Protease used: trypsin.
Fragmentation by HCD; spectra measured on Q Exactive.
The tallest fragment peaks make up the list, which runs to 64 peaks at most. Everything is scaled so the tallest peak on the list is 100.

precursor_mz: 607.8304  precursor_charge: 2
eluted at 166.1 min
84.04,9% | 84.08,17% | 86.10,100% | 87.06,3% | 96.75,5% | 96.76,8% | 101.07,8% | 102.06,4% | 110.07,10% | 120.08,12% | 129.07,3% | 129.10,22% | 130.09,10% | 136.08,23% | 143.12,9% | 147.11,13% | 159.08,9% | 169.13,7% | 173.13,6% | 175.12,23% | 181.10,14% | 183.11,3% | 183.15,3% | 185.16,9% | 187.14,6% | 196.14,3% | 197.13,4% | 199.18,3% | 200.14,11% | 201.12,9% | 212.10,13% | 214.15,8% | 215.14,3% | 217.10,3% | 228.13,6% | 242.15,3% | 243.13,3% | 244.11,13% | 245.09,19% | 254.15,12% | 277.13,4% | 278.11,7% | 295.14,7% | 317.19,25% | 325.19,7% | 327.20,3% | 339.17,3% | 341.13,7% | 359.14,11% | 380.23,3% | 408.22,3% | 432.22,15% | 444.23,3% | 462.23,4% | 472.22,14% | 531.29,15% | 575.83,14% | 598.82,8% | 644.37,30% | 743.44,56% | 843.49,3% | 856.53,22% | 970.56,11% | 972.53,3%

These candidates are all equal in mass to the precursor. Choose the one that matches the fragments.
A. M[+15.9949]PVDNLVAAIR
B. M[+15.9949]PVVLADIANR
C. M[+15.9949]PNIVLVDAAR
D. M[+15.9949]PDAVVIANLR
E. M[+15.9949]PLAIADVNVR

M[+15.9949]PNIVLVDAAR, choice C. Counting the matched b and y ions gives 3 for A, 3 for B, 11 for C, 3 for D and 3 for E.

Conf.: confident, 99%
Peak identities: imm. L/I (86.10), imm. N (87.06), y1 (175.12), b2-CH4SO (181.10), int. NI-CO (200.14), int. PN (212.10), a2 (217.10), int. NI (228.13), b2 (245.09), b3-CH4SO (295.14), y3 (317.19), int. PNI (325.19), int. NIV (327.20), b3-H2O (341.13), b3 (359.14), b4-CH4SO (408.22), y4 (432.22), a4 (444.23), b4 (472.22), y5 (531.29), p-CH4SO^2 (575.83), p-H2O^2 (598.82), y6 (644.37), y7 (743.44), y8 (856.53), y9 (970.56)